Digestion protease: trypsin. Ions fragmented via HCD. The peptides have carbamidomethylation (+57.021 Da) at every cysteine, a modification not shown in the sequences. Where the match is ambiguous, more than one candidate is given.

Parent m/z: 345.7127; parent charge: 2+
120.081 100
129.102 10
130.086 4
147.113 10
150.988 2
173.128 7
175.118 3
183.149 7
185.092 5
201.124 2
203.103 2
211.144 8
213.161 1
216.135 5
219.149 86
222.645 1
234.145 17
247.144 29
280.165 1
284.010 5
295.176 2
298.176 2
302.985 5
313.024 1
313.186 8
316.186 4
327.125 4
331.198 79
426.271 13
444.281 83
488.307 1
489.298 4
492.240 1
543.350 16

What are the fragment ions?
120.081 → Imm-F
129.102 → y1-H2O
130.086 → y1-NH3
147.113 → y1
183.149 → internal LP-CO
185.092 → internal PS
211.144 → internal LP
213.161 → internal VL
216.135 → y2-H2O
219.149 → a2
222.645 → y4(2+)
234.145 → y2
247.144 → b2
280.165 → internal LPS-H2O
298.176 → internal LPS
313.186 → y3-H2O
331.198 → y3
426.271 → y4-H2O
444.281 → y4
543.350 → y5

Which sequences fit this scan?
FVLPSK
Match probability: 99%

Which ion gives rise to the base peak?
The identity of the m/z 120.081 peak is Imm-F: the immonium ion of phenylalanine.

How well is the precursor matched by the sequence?
The theoretical m/z is 345.7129, which gives an error of -0.5 ppm.